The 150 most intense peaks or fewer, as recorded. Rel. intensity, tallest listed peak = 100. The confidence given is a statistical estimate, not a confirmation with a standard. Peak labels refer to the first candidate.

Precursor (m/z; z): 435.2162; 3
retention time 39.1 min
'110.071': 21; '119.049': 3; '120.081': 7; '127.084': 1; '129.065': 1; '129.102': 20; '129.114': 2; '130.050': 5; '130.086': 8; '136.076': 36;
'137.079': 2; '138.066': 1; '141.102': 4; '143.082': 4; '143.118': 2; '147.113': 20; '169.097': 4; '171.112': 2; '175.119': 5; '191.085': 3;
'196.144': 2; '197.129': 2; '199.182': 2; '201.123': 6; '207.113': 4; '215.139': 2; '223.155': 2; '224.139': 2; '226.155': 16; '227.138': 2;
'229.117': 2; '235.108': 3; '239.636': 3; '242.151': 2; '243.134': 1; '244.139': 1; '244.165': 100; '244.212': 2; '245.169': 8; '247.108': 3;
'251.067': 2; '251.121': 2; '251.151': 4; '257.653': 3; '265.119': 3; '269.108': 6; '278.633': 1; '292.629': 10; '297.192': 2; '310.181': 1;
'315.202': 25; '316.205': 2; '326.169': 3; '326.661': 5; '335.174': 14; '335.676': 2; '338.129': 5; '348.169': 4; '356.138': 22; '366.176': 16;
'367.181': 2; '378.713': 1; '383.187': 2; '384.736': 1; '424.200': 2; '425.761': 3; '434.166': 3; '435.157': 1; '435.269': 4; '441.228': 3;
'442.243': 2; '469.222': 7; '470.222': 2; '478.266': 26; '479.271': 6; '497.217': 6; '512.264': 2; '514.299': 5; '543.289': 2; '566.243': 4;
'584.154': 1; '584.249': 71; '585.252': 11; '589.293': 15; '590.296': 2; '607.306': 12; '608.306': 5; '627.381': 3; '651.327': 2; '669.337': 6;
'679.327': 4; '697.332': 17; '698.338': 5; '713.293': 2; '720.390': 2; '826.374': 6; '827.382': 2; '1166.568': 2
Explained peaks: 110.071 = imm(H) | 129.102 = y1-H2O | 130.086 = y1-NH3 | 136.076 = imm(Y) | 137.079 = imm(Y) 13C | 141.102 = internal AP-CO | 147.113 = y1 | 169.097 = internal AP | 191.085 = a2 | 201.123 = internal LD-CO | 207.113 = internal YA-CO | 215.139 = internal IE-CO | 223.155 = internal HL-CO | 226.155 = y2-H2O | 227.138 = y2-NH3 | 229.117 = internal LD | 235.108 = internal YA | 239.636 = y4^2+ | 243.134 = internal IE | 244.165 = y2 | 245.169 = y2 13C | 251.151 = internal HL | 269.108 = internal MH | 292.629 = b5^2+ | 297.192 = y3-H2O | 315.202 = y3 | 316.205 = y3 13C | 338.129 = b3-H2O | 356.138 = b3 | 366.176 = internal HLD | 367.181 = internal HLD 13C | 441.228 = a4 | 469.222 = b4 | 470.222 = b4 13C | 478.266 = y4 | 479.271 = y4 13C | 497.217 = internal MHLD | 543.289 = y9^2+ | 566.243 = b5-H2O | 584.249 = b5 | 585.252 = b5 13C | 589.293 = y5-H2O | 590.296 = y5-H2O 13C | 607.306 = y5 | 608.306 = y5 13C | 669.337 = a6 | 679.327 = b6-H2O | 697.332 = b6 | 698.338 = b6 13C | 720.390 = y6 | 826.374 = b7 | 827.382 = b7 13C
Suggested sequence: SMHLDIEYAPK
Posterior probability: 99%
Chemical formula: C58H90N14O18S; Calculated mass: 1302.6278 Da; Error: -0.8 ppm; Share of listed intensity explained: 82%; Bonds covered: 9 of 10; From protein: Neural cell adhesion molecule 2 (Ncam2, O35136); Protein positions: 392-402; Observed mass: 1302.627 Da

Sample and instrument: Species in the dataset: Homo sapiens and Mus musculus. Sample conditions: strain: C57BL/6; material: cerebellum; genotype: Sacs knockout; extract: whole tissue lysate (8 M urea); method: Orbitrap Exploris 480. Proteolysis: trypsin. Precursor fragmentation: HCD.